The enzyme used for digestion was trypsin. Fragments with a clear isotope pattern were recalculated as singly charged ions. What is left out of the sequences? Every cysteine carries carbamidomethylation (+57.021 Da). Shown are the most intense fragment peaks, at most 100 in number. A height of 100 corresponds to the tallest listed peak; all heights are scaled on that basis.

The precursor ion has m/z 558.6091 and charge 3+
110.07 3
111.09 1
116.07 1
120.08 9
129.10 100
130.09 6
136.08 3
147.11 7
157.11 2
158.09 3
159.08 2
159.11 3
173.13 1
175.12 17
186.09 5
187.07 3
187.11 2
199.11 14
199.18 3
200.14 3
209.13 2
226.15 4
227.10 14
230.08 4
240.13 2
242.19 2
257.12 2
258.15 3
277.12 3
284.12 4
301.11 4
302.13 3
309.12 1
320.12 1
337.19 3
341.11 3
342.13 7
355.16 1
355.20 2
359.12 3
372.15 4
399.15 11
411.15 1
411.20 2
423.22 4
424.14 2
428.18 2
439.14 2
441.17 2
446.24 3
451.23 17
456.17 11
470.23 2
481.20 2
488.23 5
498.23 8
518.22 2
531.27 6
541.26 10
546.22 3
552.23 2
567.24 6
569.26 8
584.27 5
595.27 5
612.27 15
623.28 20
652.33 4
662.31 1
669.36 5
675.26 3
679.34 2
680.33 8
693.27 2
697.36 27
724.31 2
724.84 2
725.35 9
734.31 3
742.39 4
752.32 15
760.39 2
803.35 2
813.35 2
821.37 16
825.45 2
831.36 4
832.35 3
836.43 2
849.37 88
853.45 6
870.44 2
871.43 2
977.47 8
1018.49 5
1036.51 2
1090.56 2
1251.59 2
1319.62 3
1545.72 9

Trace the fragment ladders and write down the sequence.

Precursor m/z 558.6091 at 3+ works out to 1672.805 Da neutral mass.

y series, read from the C-terminus, beginning at water plus a proton (19.018):
y1 175.12: +156.10 = R
y3 451.23: +276.11 = a gap consistent with E + F
y5 623.28: +172.05 = a gap consistent with D + G
y6 752.32: +129.04 = E
y7 849.37: +97.05 = P
y8 977.47: +128.10 = K
y9 1090.56: +113.09 = L/I
y11 1319.62: +229.06 = a gap consistent with D + N
y13 1545.72: +226.10 = a gap consistent with E + P
Beyond the last y ion, up to the whole peptide (MH+): 128.09 = K

Start at 1.007 (a proton) and follow the b series from the N-terminus:
b2 226.15: +225.14 = a gap consistent with K + P
b3 355.20: +129.05 = E
b4 470.23: +115.03 = D
b5 584.27: +114.04 = N
b6 697.36: +113.09 = L/I
b7 825.45: +128.09 = K

Across the two ladders, b 226.15 to the complement of y 1545.72: 97.05 = P

Result: KPEDNLKPE[172.05 Da][276.11 Da]R, incomplete where a mass is shown. Read L as L or I.

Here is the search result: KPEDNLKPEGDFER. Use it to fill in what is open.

- GD: calculated 172.048, observed 172.05
- FE: calculated 276.111, observed 276.11
Its calculated mass is 1672.806 Da, and the precursor gives 1672.805.

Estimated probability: 0.99
Ions assigned: 120.08: immonium F, 157.11: y(1)-18, 158.09: y(1)-17, 159.08: int. EG-28, 175.12: y(1), 187.07: int. EG, 209.13: b(2)-17, 226.15: b(2), 227.10: b(4)-17^2+, 230.08: int. DN, 242.19: int. LK, 277.12: int. FE, 284.12: b(5)-17^2+, 320.12: int. GDF, 337.19: b(3)-18, 341.11: int. EDN-18, 342.13: int. PED, 355.20: b(3), 359.12: int. EDN, 399.15: int. PEGD, 451.23: y(3), 456.17: int. PEDN, 470.23: b(4), 546.22: int. PEGDF, 567.24: b(5)-17, 569.26: int. PEDNL, 584.27: b(5), 623.28: y(5), 669.36: a(6), 675.26: int. PEGDFE, 679.34: b(6)-18, 680.33: b(6)-17, 697.36: b(6), 724.84: y(12)^2+, 734.31: y(6)-18, 752.32: y(6), 825.45: b(7), 831.36: y(7)-18, 832.35: y(7)-17, 849.37: y(7), 977.47: y(8), 1090.56: y(9), 1319.62: y(11), 1545.72: y(13)